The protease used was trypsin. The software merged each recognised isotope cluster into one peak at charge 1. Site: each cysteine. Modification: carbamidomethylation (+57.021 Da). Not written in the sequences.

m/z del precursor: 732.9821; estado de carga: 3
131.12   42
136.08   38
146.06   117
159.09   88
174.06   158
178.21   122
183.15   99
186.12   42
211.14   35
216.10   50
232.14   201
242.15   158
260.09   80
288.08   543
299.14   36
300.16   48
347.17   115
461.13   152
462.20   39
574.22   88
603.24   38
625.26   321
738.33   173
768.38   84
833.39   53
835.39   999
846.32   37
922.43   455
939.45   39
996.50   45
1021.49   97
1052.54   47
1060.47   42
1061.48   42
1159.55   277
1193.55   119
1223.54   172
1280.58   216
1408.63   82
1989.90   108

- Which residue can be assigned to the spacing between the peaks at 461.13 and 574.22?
  Peak-to-peak difference 113.09; matches leucine or isoleucine (L/I), residue mass 113.08.

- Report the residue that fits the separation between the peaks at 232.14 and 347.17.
  The gap is 115.03, which matches aspartate (D), residue mass 115.03.

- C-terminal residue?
  Arginine, R.

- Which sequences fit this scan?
  [Acetyl]-MDGDLSQGASGDVSPIYDDGR
How sure: very strong

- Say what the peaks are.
  136.08 (imm. Y), 146.06 (a1), 174.06 (b1), 183.15 (PI-CO internal), 211.14 (PI internal), 216.10 (SQ internal), 232.14 (y2), 260.09 (SGD internal), 288.08 (DGD internal), 347.17 (y3), 461.13 (b4), 462.20 (y4), 574.22 (b5), 625.26 (y5), 738.33 (y6), 835.39 (y7), 846.32 (b8), 922.43 (y8), 1021.49 (y9), 1193.55 (y11), 1280.58 (y12), 1408.63 (y14)

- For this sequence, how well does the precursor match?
  Since the calculated m/z is 732.9832, the error works out to -1.5 ppm.

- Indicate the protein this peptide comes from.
  Insulin-like growth factor 2 mRNA-binding protein 1 isoform X3 (LOC113494044, A0A7E5VIA9, Trichoplusia ni), residues 1 to 21.